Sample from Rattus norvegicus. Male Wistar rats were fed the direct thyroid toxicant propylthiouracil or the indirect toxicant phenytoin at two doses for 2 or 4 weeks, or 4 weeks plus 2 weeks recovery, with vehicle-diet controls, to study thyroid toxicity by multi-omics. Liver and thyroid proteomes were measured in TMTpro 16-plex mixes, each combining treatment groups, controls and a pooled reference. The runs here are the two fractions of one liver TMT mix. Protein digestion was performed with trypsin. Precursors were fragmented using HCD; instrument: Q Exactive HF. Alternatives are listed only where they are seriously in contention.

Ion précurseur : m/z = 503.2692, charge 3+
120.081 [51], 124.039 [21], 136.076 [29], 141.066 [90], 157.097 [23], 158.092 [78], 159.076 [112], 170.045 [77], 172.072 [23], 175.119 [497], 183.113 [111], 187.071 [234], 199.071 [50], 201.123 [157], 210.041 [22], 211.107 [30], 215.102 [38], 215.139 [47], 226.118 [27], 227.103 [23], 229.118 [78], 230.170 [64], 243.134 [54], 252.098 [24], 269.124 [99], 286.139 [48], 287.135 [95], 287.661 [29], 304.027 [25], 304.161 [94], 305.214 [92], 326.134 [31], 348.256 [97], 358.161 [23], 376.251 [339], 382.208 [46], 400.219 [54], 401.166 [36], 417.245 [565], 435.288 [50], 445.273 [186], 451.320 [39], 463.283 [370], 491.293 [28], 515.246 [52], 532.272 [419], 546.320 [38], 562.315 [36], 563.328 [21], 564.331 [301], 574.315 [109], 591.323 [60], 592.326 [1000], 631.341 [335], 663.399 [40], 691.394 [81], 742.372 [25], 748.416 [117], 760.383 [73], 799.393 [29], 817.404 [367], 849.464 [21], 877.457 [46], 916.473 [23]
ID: (tmtpro)-ASEVGEVDLER 99%
Precursor error: +0.5 ppm
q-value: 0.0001
Species: Rattus norvegicus
Residues whose order the peaks leave open: none
Annotation:
120.081 [51] (?), 124.039 [21] (?), 136.076 [29] (?), 141.066 [90] (?), 157.097 [23] (int(VG)), 158.092 [78] (y(1)-NH3), 159.076 [112] (int(GE-CO)), 170.045 [77] (?), 172.072 [23] (?), 175.119 [497] (y(1)), 183.113 [111] (?), 187.071 [234] (int(GE)), 199.071 [50] (?), 201.123 [157] (int(EV-CO)), 210.041 [22] (?), 211.107 [30] (int(EV-H2O)), 215.102 [38] (int(VD)), 215.139 [47] (int(LE-CO)), 226.118 [27] (?), 227.103 [23] (?), 229.118 [78] (int(EV)), 230.170 [64] (?), 243.134 [54] (int(LE)), 252.098 [24] (?), 269.124 [99] (?), 286.139 [48] (int(EVG)), 287.135 [95] (y(2)-NH3), 287.661 [29] (?), 304.027 [25] (?), 304.161 [94] (y(2)), 305.214 [92] (intact tag), 326.134 [31] (?), 348.256 [97] (a(1)), 358.161 [23] (int(DLE)), 376.251 [339] (b(1)), 382.208 [46] (?), 400.219 [54] (y(3)-NH3), 401.166 [36] (int(GEVD)), 417.245 [565] (y(3)), 435.288 [50] (a(2)), 445.273 [186] (b(2)-H2O), 451.320 [39] (?), 463.283 [370] (b(2)), 491.293 [28] (?), 515.246 [52] (y(4)-NH3), 532.272 [419] (y(4)), 546.320 [38] (?), 562.315 [36] (?), 563.328 [21] (?), 564.331 [301] (a(3)), 574.315 [109] (b(3)-H2O), 591.323 [60] (?), 592.326 [1000] (b(3)), 631.341 [335] (y(5)), 663.399 [40] (a(4)), 691.394 [81] (b(4)), 742.372 [25] (y(6)-H2O), 748.416 [117] (b(5)), 760.383 [73] (y(6)), 799.393 [29] (y(7)-H2O), 817.404 [367] (y(7)), 849.464 [21] (a(6)), 877.457 [46] (b(6)), 916.473 [23] (y(8))